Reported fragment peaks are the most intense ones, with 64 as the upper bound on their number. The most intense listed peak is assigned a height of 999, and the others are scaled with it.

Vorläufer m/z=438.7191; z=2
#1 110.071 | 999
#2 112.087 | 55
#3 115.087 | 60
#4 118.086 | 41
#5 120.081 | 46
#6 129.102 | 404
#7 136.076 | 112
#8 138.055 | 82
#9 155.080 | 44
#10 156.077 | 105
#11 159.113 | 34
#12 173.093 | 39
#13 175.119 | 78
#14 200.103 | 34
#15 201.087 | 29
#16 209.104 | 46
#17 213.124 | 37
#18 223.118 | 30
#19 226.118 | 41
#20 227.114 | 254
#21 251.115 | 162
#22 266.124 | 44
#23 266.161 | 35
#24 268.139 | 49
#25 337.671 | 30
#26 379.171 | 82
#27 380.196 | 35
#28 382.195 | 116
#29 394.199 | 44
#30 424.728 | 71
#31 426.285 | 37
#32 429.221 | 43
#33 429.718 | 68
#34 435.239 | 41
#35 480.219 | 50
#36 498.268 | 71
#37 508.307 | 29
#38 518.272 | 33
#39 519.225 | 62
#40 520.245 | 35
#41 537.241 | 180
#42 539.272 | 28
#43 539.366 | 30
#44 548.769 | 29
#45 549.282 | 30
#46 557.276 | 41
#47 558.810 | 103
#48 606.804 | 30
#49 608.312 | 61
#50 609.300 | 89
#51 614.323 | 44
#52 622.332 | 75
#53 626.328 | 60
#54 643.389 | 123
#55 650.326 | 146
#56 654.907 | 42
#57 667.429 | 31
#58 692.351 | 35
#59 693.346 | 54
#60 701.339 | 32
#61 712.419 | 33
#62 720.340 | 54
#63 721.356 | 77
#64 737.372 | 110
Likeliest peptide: [+42.0106]-AHQTGIHA - 0.99
Monoisotopic mass: 875.4250 Da
Precursor mass error: -1.5 ppm
Intensity explained: 50%
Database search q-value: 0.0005
Taxon: Homo sapiens
Annotated peaks:
110.071	immonium H
209.104	y2-18
223.118	a2
227.114	y2
251.115	b2
266.124	internal HQ
379.171	b3
382.195	y7^2+
394.199	b7^2+
429.718	p-18^2+
480.219	b4
498.268	y5
519.225	b5-18
537.241	b5
608.312	y6-18
609.300	y6-17
622.332	a6
626.328	y6
650.326	b6

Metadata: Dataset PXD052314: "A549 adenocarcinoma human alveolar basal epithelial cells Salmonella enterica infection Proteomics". Organisms in this study: Escherichia coli and Homo sapiens. Digestion enzyme: none used. The instrument in this experiment was Orbitrap Exploris 480; ions were fragmented by HCD.